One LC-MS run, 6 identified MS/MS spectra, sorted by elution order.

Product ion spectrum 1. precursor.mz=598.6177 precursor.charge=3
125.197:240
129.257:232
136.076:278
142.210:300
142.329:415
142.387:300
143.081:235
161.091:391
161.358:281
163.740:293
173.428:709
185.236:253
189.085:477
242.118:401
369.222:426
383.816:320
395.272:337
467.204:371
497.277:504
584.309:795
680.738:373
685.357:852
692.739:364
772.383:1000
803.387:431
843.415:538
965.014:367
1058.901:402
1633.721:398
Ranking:
1. STPK[Label:2H(4)]EDDSSASTSQSTR[Label:13C(6)]	0.90
Matched intensity: 47%
Bonds covered: 7 of 16
Measured neutral mass: 1792.831 Da
Order taken from the database: S1-T2, P3-S9, S15-R17
Fragment matches: 772.38 -> y7, 685.36 -> y6, 584.31 -> y5, 843.42 -> y8, 497.28 -> y4, 189.09 -> b2, 803.39 -> y15^2, 369.22 -> y3, 161.09 -> a2, 467.20 -> b9-H2O^2

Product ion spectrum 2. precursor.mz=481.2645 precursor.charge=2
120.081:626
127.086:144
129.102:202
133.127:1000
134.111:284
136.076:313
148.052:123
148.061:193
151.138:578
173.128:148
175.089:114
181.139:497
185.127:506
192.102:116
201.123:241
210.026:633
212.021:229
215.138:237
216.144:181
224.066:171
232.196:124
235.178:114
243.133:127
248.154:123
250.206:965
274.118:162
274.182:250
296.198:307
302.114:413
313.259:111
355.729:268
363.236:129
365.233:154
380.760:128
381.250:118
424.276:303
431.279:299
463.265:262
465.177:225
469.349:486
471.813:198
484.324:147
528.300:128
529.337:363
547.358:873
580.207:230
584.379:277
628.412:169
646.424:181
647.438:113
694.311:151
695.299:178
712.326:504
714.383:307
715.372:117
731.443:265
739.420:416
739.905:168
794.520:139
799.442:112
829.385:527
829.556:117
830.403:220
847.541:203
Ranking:
1. K[Label:2H(4)]DWYDVK[Label:2H(4)]	0.99
Matched intensity: 30%
Bonds covered: 5 of 6
Measured neutral mass: 960.514 Da
Order taken from the database: K1-D2
Fragment matches: 133.13 -> y1-H2O, 250.21 -> y2, 151.14 -> y1, 712.33 -> b5, 136.08 -> imm Y, 714.38 -> y5, 134.11 -> y1-NH3, 580.21 -> DWYD internal, 465.18 -> DWY internal, 695.30 -> b5-NH3, 365.23 -> y3, 694.31 -> b5-H2O, 528.30 -> y4, 232.20 -> y2-H2O, 248.15 -> b2

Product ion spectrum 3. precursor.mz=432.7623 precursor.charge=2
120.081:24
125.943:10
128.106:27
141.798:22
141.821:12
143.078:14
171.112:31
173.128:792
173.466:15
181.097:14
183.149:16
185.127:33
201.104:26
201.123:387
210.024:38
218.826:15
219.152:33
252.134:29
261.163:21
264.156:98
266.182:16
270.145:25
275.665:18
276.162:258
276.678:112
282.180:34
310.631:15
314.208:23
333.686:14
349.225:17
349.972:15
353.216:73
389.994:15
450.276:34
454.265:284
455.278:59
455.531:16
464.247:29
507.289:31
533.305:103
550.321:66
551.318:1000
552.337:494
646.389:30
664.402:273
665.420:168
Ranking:
1. SILPTAPR[Label:13C(6)15N(4)]	0.99
Matched intensity: 69%
Bonds covered: 6 of 7
Measured neutral mass: 863.510 Da
Order taken from the database: S1-I2
Fragment matches: 551.32 -> y5, 173.13 -> a2, 201.12 -> b2, 454.27 -> y4, 664.40 -> y6, 276.16 -> y5^2, 533.31 -> y5-H2O, 353.22 -> y3, 282.18 -> y2, 185.13 -> y1, 646.39 -> y6-H2O, 252.13 -> PTA-H2O internal, 270.15 -> PTA internal, 314.21 -> b3

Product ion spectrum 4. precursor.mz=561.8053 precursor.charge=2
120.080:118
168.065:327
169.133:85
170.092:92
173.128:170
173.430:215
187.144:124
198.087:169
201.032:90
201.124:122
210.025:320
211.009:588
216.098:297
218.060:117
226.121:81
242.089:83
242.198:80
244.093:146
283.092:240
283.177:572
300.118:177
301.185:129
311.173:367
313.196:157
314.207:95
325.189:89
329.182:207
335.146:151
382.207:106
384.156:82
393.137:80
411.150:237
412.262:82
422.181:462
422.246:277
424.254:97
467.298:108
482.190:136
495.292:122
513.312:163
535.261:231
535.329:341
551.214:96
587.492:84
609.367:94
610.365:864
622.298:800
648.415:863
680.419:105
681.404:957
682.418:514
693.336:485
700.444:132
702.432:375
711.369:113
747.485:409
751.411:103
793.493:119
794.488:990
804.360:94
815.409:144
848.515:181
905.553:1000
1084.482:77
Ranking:
1. GC[Carbamidomethyl]GTVLLSGPR[Label:13C(6)]	0.99
Matched intensity: 18%
Bonds covered: 5 of 10
Measured neutral mass: 1121.596 Da
Order taken from the database: G1-C2, G3-T4, S8-R11
Fragment matches: 905.55 -> y9, 648.42 -> y6, 747.49 -> y7, 535.33 -> y5, 422.25 -> y4, 218.06 -> b2

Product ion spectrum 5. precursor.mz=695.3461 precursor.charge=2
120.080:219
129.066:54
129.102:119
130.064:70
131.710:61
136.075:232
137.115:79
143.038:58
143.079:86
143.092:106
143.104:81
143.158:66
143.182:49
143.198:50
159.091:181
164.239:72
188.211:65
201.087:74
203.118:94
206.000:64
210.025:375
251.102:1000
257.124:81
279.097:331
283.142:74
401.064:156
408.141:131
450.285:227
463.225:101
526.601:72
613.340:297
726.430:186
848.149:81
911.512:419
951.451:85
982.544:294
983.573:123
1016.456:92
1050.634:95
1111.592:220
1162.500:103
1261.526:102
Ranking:
1. DYEAGQLYGLEK[Label:2H(4)]	0.99
Matched intensity: 54%
Bonds covered: 6 of 11
Measured neutral mass: 1388.678 Da
Order taken from the database: D1-Y2, G5-Q6, G9-K12
Fragment matches: 251.10 -> a2, 911.51 -> y8, 279.10 -> b2, 613.34 -> y5, 982.54 -> y9, 136.08 -> imm Y, 450.29 -> y4, 1111.59 -> y10, 726.43 -> y6, 408.14 -> b3, 257.12 -> AGQ internal, 201.09 -> EA internal, 129.07 -> AG internal

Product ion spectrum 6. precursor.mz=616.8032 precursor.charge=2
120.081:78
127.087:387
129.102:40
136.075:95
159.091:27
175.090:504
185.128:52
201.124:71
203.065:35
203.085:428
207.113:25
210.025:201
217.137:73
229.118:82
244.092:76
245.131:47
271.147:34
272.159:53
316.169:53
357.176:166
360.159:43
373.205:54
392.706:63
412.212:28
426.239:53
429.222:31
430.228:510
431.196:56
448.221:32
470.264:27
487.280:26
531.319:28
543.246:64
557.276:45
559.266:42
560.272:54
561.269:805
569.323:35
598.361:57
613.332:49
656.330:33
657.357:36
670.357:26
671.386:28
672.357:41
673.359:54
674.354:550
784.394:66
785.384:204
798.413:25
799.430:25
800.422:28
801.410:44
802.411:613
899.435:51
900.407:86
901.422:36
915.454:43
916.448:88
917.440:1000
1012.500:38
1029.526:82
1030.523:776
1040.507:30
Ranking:
1. AMLDQLMGTSR[Label:13C(6)15N(4)]	0.99
Matched intensity: 75%
Bonds covered: 9 of 10
Measured neutral mass: 1231.592 Da
Order taken from the database: A1-M2
Fragment matches: 917.44 -> y8, 561.27 -> y5, 1030.52 -> y9, 802.41 -> y7, 674.35 -> y6, 430.23 -> y4, 175.09 -> a2, 203.09 -> b2, 785.38 -> y7-NH3, 357.18 -> LDQ internal, 900.41 -> y8-NH3, 229.12 -> LD internal, 244.09 -> DQ internal, 217.14 -> ML-CO internal, 201.12 -> LD-CO internal, 784.39 -> y7-H2O, 392.71 -> y7-H2O^2, 431.20 -> b4, 373.21 -> y3, 272.16 -> y2, 316.17 -> b3, 185.13 -> y1, 899.44 -> y8-H2O, 245.13 -> ML internal, 360.16 -> MLD internal, 470.26 -> LDQL internal

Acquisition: Sampled organism(s): Homo sapiens. Recorded for this sample: strain: HEK293T; material: cells; extract: FLAG pull-down of PP7-tagged RNA. The proteins underwent trypsin digestion. Instrument used: Orbitrap Fusion. Fragmentation used: HCD.